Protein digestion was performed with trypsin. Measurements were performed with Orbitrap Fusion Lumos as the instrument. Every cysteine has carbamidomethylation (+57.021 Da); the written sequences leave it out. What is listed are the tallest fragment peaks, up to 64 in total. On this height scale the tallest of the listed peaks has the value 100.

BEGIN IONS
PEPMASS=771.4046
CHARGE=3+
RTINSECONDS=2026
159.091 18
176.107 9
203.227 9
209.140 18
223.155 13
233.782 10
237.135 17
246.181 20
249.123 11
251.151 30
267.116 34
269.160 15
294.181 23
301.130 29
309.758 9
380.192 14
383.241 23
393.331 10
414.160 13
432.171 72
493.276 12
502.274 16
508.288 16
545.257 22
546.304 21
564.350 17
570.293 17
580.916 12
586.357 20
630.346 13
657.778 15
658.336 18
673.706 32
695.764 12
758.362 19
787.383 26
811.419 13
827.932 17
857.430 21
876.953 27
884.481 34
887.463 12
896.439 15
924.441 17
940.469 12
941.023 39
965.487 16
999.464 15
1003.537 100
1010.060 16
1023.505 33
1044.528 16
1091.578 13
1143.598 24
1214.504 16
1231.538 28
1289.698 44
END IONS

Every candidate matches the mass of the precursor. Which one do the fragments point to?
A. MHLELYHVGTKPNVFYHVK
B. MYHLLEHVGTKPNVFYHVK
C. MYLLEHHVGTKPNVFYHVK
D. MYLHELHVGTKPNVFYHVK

The answer is B. b and y ions matched in the spectrum: 10 for A, 16 for B, 10 for C and 12 for D.

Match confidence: 0.99
Annotated peaks:
ion	m/z
int. HV-CO	209.140
int. HL-CO	223.155
int. HV	237.135
y2	246.181
int. HL	251.151
a2	267.116
int. YH	301.130
int. LEH	380.192
y3	383.241
b3-H2O	414.160
b3	432.171
int. HLLE	493.276
y8²⁺	502.274
b4	545.257
y4	546.304
a5	630.346
b5	658.336
int. PNVFYH	758.362
b6	787.383
y14²⁺	827.932
y15²⁺	884.481
a7	896.439
b7	924.441
y16²⁺	941.023
b16²⁺	965.487
y8	1003.537
b8	1023.505
y11	1289.698